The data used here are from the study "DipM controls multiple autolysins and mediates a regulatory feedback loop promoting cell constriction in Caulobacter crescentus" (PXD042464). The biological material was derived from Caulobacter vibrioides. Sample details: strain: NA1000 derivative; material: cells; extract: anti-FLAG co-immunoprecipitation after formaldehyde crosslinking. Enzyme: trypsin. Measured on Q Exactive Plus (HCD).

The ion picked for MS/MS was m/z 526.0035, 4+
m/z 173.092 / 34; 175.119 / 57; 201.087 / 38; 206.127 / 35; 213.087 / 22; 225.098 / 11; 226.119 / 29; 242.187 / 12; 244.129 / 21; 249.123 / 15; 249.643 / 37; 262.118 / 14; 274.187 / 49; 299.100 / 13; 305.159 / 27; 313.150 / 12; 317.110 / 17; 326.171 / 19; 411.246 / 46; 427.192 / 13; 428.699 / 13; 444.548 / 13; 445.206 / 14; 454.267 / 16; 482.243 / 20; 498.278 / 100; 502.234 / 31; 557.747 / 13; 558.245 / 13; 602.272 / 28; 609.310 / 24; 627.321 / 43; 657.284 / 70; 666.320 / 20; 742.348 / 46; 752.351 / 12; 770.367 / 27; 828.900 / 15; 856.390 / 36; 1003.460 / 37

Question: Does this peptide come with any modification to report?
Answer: The answer is no.

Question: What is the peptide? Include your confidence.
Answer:
* GGSDKPDLKAEFNDESHVR (confidence 0.99)

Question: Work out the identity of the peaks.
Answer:
y1 175.12
y2 274.19
y3 411.25
y3++ 206.13
y4 498.28
y4++ 249.64
y5 627.32
y6 742.35
y7 856.39
y7++ 428.70
y8 1003.46
y8++ 502.23
y10++ 602.27
y11++ 666.32
y11+++ 444.55
y12+++ 482.24
y14++ 828.90
b4 317.11
b5 445.21
b7 657.28
b8 770.37
y5-H2O 609.31
y5-H2O++ 305.16
y9-H2O++ 557.75
y9-NH3++ 558.25
b4-H2O 299.10
b5-H2O 427.19
b8-H2O 752.35
internal AE-CO 173.09
internal AE 201.09
internal PD 213.09
internal SH 225.10
internal LK 242.19
internal DK 244.13
internal FN 262.12
internal PDL 326.17
internal KPDL 454.27

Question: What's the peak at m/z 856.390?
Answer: Identity of m/z 856.390: y7 - the last 7 residues (NDESHVR), charge 1+.

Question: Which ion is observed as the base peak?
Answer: The peak at m/z 498.278 is assigned to y4, which represents the last 4 residues (SHVR), charge 1+.